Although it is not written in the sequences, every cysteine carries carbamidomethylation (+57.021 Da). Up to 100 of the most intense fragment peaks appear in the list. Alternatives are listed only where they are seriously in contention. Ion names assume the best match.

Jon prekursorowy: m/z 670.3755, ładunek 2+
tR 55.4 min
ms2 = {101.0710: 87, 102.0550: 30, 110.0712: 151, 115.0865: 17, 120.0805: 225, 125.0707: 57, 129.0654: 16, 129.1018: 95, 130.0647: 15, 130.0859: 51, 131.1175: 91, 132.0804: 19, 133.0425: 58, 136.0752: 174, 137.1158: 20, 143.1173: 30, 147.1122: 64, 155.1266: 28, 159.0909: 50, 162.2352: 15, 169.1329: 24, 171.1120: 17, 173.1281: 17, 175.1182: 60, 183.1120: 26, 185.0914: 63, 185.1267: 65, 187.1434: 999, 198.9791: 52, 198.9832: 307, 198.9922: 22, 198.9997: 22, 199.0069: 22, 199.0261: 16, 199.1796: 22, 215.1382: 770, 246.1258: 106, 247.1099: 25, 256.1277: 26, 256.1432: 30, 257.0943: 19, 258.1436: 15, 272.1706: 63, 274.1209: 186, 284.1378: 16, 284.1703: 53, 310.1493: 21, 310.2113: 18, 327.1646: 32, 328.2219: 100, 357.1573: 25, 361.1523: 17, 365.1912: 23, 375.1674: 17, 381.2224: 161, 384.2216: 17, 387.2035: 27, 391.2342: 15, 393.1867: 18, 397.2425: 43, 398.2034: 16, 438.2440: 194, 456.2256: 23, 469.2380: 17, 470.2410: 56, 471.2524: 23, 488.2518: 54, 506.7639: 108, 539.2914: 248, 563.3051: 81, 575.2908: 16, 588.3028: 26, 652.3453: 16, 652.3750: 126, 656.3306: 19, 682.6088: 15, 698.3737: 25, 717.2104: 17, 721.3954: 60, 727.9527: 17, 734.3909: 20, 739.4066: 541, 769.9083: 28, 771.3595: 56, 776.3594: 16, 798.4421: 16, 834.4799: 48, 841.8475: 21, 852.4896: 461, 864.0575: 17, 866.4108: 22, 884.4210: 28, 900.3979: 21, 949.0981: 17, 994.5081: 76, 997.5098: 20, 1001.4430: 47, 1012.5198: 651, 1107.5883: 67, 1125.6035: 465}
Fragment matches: 147.11: y1 +K | 284.17: y2 +H | 381.22: y3 +P | 438.24: y4 +G | 539.29: y5 +T | 652.38: y6 +L | 739.41: y7 +S | 852.49: y8 +L | 1012.52: y9 +C | 506.76: y9++ | 1125.60: y10 +L | 563.31: y10++ | 215.14: b2 +TL | 328.22: b3 +L | 488.25: b4 +C | 129.10: y1-H2O | 130.09: y1-NH3 | 721.40: y7-H2O | 834.48: y8-H2O | 994.51: y9-H2O | 1107.59: y10-H2O | 310.21: b3-H2O | 470.24: b4-H2O | 187.14: a2 | 246.13: LC-CO internal | 256.13: TGP internal | 274.12: LC internal | 361.15: CLS internal | 387.20: LLC internal | 393.19: TGPH internal | 110.07: H immonium | 133.04: C(cam) immonium
Possible sequences: {"TLLCLSLTGPHK": "99%"}
Chemical formula: C59H102N16O17S
Theoretical neutral mass: 1338.7330 Da
Error: +2.6 ppm
Bonds covered: 10 of 11
Source protein: Protein RRP5 homolog (PDCD11, Q14690)
Residues: 1215-1226
Organism: Homo sapiens
Observed mass: 1338.736 Da

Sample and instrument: The sample derives from Homo sapiens. Sample conditions: strain: HEK293; material: cells; method: SILAC labelling; fraction: 11. The peptides come from proteins digested with trypsin. Ions fragmented via HCD.